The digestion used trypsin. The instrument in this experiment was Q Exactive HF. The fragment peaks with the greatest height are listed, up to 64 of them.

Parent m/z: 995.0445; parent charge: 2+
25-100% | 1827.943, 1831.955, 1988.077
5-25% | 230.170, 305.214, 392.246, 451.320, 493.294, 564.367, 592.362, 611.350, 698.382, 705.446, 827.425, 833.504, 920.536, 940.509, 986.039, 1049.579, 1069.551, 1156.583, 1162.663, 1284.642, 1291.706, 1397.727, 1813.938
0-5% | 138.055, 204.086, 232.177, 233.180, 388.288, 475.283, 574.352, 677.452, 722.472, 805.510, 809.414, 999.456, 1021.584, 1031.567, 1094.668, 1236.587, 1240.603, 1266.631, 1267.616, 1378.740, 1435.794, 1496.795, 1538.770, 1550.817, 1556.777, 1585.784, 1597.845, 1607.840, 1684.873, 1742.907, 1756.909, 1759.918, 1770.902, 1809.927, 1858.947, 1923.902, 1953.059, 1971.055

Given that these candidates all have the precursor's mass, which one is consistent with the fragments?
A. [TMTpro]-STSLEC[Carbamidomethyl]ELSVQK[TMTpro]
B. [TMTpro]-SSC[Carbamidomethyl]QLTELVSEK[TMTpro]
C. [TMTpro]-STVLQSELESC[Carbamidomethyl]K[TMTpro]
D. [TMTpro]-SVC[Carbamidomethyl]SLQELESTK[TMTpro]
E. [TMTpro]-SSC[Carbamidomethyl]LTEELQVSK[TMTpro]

(C)

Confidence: 0.99
Peak annotations: 305.214 = tag ion, 392.246 = b1, 451.320 = y1, 475.283 = b2-H2O, 493.294 = b2, 564.367 = a3, 574.352 = b3-H2O, 592.362 = b3, 611.350 = y2, 677.452 = a4, 698.382 = y3, 705.446 = b4, 805.510 = a5, 809.414 = y4-H2O, 827.425 = y4, 833.504 = b5, 920.536 = b6, 940.509 = y5, 986.039 = precursor-H2O^2, 1021.584 = a7, 1031.567 = b7-H2O, 1049.579 = b7, 1069.551 = y6, 1156.583 = y7, 1162.663 = b8, 1266.631 = y8-H2O, 1267.616 = y8-NH3, 1284.642 = y8, 1291.706 = b9, 1378.740 = b10, 1397.727 = y9, 1496.795 = y10, 1538.770 = b11, 1597.845 = y11